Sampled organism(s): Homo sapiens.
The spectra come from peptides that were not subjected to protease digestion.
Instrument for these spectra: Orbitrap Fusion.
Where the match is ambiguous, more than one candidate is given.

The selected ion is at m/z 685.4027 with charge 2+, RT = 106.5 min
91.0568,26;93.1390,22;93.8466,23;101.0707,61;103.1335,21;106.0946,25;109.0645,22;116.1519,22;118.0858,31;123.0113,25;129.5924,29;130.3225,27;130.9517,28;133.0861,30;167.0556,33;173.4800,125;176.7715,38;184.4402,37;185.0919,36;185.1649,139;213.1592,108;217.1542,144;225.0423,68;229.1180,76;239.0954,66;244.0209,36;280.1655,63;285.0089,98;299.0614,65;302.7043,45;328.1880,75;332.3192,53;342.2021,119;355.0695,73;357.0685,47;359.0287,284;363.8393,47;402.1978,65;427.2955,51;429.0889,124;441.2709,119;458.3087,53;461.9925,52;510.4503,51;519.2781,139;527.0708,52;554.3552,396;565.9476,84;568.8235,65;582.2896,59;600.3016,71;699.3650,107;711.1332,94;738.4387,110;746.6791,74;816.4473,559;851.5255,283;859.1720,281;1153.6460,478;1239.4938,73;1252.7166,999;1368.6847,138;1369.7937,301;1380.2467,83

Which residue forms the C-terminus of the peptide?
V (valine).

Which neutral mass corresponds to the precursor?
It is 1368.791 Da, since (m/z − 1.00728) × 2 gives that value.

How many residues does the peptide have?
A total of 13 residues.

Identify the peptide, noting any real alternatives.
VLLDLPSISSQVV
Estimated confidence: almost certain
Competing matches: n/a

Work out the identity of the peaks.
101.0707 (immonium Q), 118.0858 (y1), 185.0919 (int PS), 185.1649 (a2), 213.1592 (b2), 217.1542 (y2), 229.1180 (int LD), 328.1880 (y3-NH3), 342.2021 (int LLD), 402.1978 (int SSQV), 441.2709 (b4), 519.2781 (y5), 554.3552 (b5), 600.3016 (int PSISSQ), 738.4387 (b7), 816.4473 (y8), 851.5255 (b8), 1153.6460 (b11), 1252.7166 (b12), 1369.7937 (p)

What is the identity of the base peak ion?
At m/z 1252.7166 the ion is b12, which denotes the first 12 residues (VLLDLPSISSQV), charge 1+.

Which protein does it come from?
Vacuolar protein sorting-associated protein 53 homolog (VPS53, Q5VIR6), residues 706 to 718.